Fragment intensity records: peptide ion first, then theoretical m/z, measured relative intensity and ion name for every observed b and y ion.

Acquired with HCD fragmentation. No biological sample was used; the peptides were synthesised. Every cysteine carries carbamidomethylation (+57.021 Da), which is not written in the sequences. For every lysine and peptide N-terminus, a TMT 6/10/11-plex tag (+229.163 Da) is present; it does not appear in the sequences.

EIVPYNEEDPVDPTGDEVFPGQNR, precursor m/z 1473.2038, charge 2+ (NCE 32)
mz:571.365 rel:100 assignment:b3
mz:1316.623 rel:84 assignment:y12
mz:472.297 rel:55 assignment:b2
mz:1318.636 rel:40 assignment:b9
mz:359.213 rel:24 assignment:b1
mz:946.474 rel:22 assignment:y8
mz:1627.771 rel:17 assignment:y15
mz:571.295 rel:16 assignment:y5
mz:1629.785 rel:16 assignment:b12
mz:718.363 rel:10 assignment:y6
mz:817.432 rel:6 assignment:y7
mz:831.481 rel:6 assignment:b5
mz:1074.567 rel:6 assignment:b7
mz:1203.609 rel:6 assignment:b8
mz:175.119 rel:4 assignment:y1
mz:1118.522 rel:4 assignment:y10
mz:668.418 rel:3 assignment:b4
mz:945.524 rel:3 assignment:b6
mz:1061.501 rel:3 assignment:y9
mz:1431.650 rel:3 assignment:y13
mz:474.242 rel:2 assignment:y4
mz:1188.025 rel:2 assignment:y21^2+

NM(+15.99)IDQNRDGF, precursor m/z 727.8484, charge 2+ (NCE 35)
mz:736.337 rel:100 assignment:y6
mz:344.213 rel:41 assignment:b1
mz:616.798 rel:18 assignment:b8^2+
mz:851.364 rel:18 assignment:y7
mz:166.086 rel:12 assignment:y1
mz:491.249 rel:12 assignment:b2
mz:604.333 rel:12 assignment:b3
mz:608.279 rel:12 assignment:y5
mz:964.448 rel:12 assignment:y8
mz:223.108 rel:6 assignment:y2
mz:559.285 rel:6 assignment:b7^2+
mz:847.418 rel:6 assignment:b5

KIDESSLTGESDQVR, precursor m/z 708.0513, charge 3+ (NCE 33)
mz:408.273 rel:100 assignment:b3^2+
mz:402.246 rel:46 assignment:y3
mz:559.827 rel:36 assignment:b6^2+
mz:616.369 rel:31 assignment:b7^2+
mz:472.794 rel:23 assignment:b4^2+
mz:175.119 rel:22 assignment:y1
mz:891.417 rel:22 assignment:y8
mz:666.892 rel:21 assignment:b8^2+
mz:860.954 rel:21 assignment:b12^2+
mz:790.369 rel:20 assignment:y7
mz:516.310 rel:17 assignment:b5^2+
mz:604.305 rel:16 assignment:y5
mz:759.924 rel:16 assignment:b10^2+
mz:294.218 rel:9 assignment:b1^2+
mz:695.403 rel:9 assignment:b9^2+
mz:1307.607 rel:9 assignment:y12
mz:350.760 rel:7 assignment:b2^2+
mz:924.983 rel:7 assignment:b13^2+
mz:1004.501 rel:6 assignment:y9
mz:1178.565 rel:6 assignment:y11
mz:733.348 rel:5 assignment:y6
mz:974.517 rel:5 assignment:b14^2+
mz:1091.533 rel:5 assignment:y10
mz:274.187 rel:3 assignment:y2
mz:587.428 rel:3 assignment:b1
mz:803.440 rel:3 assignment:b11^2+
mz:815.539 rel:3 assignment:b3
mz:517.273 rel:2 assignment:y4
mz:1118.646 rel:2 assignment:b6
mz:1422.634 rel:2 assignment:y13
mz:700.512 rel:1 assignment:b2
mz:1031.614 rel:1 assignment:b5
mz:1231.730 rel:1 assignment:b7

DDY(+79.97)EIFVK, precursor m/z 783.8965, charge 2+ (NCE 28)
mz:376.276 rel:100 assignment:y1
mz:460.224 rel:61 assignment:b2
mz:345.197 rel:38 assignment:b1
mz:475.344 rel:36 assignment:y2
mz:622.413 rel:33 assignment:y3
mz:1191.517 rel:31 assignment:b7
mz:832.296 rel:24 assignment:b4
mz:945.380 rel:23 assignment:b5
mz:1092.449 rel:21 assignment:b6
mz:1107.569 rel:16 assignment:y6
mz:1222.596 rel:15 assignment:y7
mz:703.254 rel:6 assignment:b3
mz:864.539 rel:5 assignment:y5